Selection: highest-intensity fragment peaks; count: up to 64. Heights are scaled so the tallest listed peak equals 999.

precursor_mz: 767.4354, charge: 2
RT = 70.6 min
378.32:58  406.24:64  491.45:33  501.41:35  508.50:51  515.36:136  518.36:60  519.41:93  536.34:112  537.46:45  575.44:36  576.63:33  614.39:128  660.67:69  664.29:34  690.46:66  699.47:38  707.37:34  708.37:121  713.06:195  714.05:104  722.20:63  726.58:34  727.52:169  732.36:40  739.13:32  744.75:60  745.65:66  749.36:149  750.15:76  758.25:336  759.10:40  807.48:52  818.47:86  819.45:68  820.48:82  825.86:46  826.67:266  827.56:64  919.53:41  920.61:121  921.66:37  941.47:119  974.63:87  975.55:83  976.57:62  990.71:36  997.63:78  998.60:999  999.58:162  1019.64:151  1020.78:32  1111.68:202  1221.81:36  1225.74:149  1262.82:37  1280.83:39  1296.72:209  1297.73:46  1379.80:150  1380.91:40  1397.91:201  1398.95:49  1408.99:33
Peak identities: 406.24 b_4-NH3 | 508.50 a_5 | 515.36 y_4 | 518.36 b_5-H2O | 519.41 b_5-NH3 | 536.34 b_5 | 537.46 b_5 M+1 | 575.44 b_6-H2O | 614.39 y_5 | 699.47 y_13++ | 708.37 b_7 | 727.52 y_6 | 758.25 precursor-H2O++ | 807.48 b_8 | 826.67 y_7 | 827.56 y_7 M+1 | 920.61 b_9 | 921.66 b_9 M+1 | 941.47 y_8 | 998.60 y_9 | 999.58 y_9 M+1 | 1019.64 b_10 | 1020.78 b_10 M+1 | 1111.68 y_10 | 1225.74 y_11 | 1262.82 b_12-H2O | 1280.83 b_12 | 1296.72 y_12 | 1297.73 y_12 M+1 | 1379.80 b_13 | 1380.91 b_13 M+1 | 1397.91 y_13 | 1398.95 y_13 M+1
Putative IDs:
1. K[Label:13C(6)15N(2)]TANIGDVIVC[Carbamidomethyl]TVK[Label:13C(6)15N(2)] (0.99)
Mods: a heavy SILAC label on K1, carbamidomethylation on C11 and a heavy SILAC label on K14; Chemical formula: C53[13C]12H116N14[15N]4O21S; Calculated mass: 1532.8567 Da; Mass error: -0.3 ppm; Intensity explained: 70%; Protein's organism: Staphylococcus aureus; Precursor neutral mass: 1532.856 Da

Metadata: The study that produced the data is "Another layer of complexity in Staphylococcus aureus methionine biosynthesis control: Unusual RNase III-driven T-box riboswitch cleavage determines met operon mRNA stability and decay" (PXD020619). Organism(s): Staphylococcus aureus subsp. aureus str. Newman. Cleavage enzyme: trypsin. Fragment ions were generated by CID. Fragment masses are of low resolution, good to about 0.5 m/z.